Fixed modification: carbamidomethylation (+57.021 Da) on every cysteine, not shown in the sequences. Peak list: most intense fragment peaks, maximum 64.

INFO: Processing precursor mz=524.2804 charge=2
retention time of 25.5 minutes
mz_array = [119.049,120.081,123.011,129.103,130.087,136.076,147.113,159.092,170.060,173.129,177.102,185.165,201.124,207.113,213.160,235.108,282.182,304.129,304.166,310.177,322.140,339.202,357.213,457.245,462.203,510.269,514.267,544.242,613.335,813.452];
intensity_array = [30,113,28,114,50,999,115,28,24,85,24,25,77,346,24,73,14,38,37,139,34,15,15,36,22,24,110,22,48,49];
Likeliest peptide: AYSLVGFYK
Assignment confidence: weak
Competing matches: AYSIVGFYK [weak]
Peak labels for the leading candidate: y1 147.113; y2 310.177; y3 457.245; y4 514.267; y5 613.335; y7 813.452; b2 235.108; b3 322.140; y1-H2O 129.103; y1-NH3 130.087; b3-H2O 304.129; a2 207.113; SL-CO internal 173.129; LV-CO internal 185.165; SL internal 201.124; LV internal 213.160; VGF internal 304.166; SLVG internal 357.213; immonium F 120.081; immonium Y 136.076

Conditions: Enzyme: trypsin. Spectra were acquired on Q Exactive.